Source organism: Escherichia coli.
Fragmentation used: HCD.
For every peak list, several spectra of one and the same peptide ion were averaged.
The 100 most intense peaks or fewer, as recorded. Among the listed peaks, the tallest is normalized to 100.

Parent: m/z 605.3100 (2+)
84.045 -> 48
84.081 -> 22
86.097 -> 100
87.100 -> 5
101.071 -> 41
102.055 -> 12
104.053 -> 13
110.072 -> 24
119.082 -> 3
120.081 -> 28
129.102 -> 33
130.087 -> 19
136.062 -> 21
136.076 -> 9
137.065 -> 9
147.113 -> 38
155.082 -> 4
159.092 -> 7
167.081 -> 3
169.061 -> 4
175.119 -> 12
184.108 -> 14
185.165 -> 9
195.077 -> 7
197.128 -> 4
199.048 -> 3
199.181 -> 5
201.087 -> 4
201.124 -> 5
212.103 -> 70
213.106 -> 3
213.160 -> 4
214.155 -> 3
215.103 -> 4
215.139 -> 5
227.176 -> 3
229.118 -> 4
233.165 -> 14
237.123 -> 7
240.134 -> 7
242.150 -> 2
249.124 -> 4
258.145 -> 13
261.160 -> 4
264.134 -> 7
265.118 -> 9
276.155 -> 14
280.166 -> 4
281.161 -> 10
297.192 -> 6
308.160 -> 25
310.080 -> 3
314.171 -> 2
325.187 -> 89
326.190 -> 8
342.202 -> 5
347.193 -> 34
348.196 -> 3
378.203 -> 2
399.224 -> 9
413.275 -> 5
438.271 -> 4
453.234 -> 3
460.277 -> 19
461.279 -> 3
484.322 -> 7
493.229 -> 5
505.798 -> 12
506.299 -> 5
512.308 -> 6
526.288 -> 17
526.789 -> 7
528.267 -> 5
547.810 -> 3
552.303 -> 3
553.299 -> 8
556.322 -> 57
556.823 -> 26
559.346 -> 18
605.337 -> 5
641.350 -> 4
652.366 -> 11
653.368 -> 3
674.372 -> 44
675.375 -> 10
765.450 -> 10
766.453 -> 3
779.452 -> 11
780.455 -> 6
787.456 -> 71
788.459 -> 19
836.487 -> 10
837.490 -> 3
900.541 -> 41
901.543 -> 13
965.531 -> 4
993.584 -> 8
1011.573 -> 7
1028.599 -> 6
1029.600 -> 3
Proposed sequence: T[+79.9663]QLIDVIAEK, high, 99%
Chemical formula: C50H89N12O20P
Monoisotopic mass: 1208.6054 Da
Bond coverage: 9 of 9
From protein: DNA-binding protein HU-alpha (hupA, P0ACF0)
Residues: 4-13
Organism: Escherichia coli
Order taken from the database: none
Explained peaks:
147.113	y1
276.155	y2
347.193	y3
460.277	y4
559.346	y5
674.372	y6
787.456	y7
900.541	y8
1028.599	y9
310.080	b2
129.102	y1-H2O
130.087	y1-NH3
258.145	y2-H2O
1011.573	y9-NH3
505.798	y9-H2O^2+
212.103	b2-H3PO4
325.187	b3-H3PO4
438.271	b4-H3PO4
553.299	b5-H3PO4
652.366	b6-H3PO4
765.450	b7-H3PO4
836.487	b8-H3PO4
965.531	b9-H3PO4
556.322	precursor-H3PO4^2+
185.165	int(VI-CO)
199.181	int(LI-CO)
201.087	int(AE)
201.124	int(ID-CO)
213.160	int(VI)
214.155	int(QL-CO)
215.103	int(DV)
227.176	int(LI)
229.118	int(ID)
242.150	int(QL)
314.171	int(IAE)
342.202	int(LID)
399.224	int(DVIA)
84.045	E-H2O immonium
84.081	K-NH3 immonium
86.097	L/I immonium
101.071	Q immonium
102.055	E immonium
87.100	L/I immonium M+1
213.106	b2-H3PO4 M+1
326.190	b3-H3PO4 M+1
348.196	y3 M+1
461.279	y4 M+1
506.299	y9-H2O^2+ M+1
556.823	precursor-H3PO4^2+ M+1
653.368	b6-H3PO4 M+1
675.375	y6 M+1
766.453	b7-H3PO4 M+1
788.459	y7 M+1
837.490	b8-H3PO4 M+1
901.543	y8 M+1
1029.600	y9 M+1